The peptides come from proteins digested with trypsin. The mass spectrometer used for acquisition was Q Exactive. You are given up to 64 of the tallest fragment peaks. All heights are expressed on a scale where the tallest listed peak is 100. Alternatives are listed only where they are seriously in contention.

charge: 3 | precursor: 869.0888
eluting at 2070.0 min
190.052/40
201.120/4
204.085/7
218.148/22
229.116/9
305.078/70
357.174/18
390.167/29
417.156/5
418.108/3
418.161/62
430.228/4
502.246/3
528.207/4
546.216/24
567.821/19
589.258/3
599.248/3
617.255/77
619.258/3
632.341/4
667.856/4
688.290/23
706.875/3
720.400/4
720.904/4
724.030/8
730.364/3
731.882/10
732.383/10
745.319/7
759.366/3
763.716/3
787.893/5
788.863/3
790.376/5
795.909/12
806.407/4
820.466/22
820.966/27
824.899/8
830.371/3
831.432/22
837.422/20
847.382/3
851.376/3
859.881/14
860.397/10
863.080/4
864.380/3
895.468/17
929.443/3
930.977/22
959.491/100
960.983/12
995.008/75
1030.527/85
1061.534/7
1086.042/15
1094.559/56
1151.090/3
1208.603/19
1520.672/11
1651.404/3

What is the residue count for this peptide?
Residue count: 26.

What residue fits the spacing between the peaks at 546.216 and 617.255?
They sit 71.039 apart, and that matches alanine (A) (residue mass 71.037).

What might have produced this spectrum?
(+42.01)-M(+15.99)DLQAAGAQAQGAAEPSRGPPLPSAR (0.99)

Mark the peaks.
190.052 b1 | 201.120 DL-CO internal | 229.116 DL internal | 305.078 b2 | 357.174 DLQ internal | 390.167 a3 | 418.161 b3 | 528.207 b4-H2O | 546.216 b4 | 567.821 y11²⁺ | 589.258 a5 | 599.248 b5-H2O | 617.255 b5 | 632.341 y12²⁺ | 667.856 y13²⁺ | 688.290 b6 | 720.400 y7-NH3 | 731.882 y15²⁺ | 732.383 y15²⁺ 13C | 745.319 b7 | 795.909 y16²⁺ | 831.432 y17²⁺ | 863.080 precursor-H2O³⁺ | 895.468 y18²⁺ | 930.977 y19²⁺ | 959.491 y20²⁺ | 995.008 y21²⁺ | 1030.527 y22²⁺ | 1086.042 y23-NH3²⁺ | 1094.559 y23²⁺ | 1151.090 y24²⁺ | 1208.603 y25²⁺

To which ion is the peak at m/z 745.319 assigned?
Assignment for m/z 745.319: b7, i.e. the first 7 residues (MDLQAAG), charge 1+.

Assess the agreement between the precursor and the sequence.
Calculated m/z: 869.0978; error: -10.3 ppm.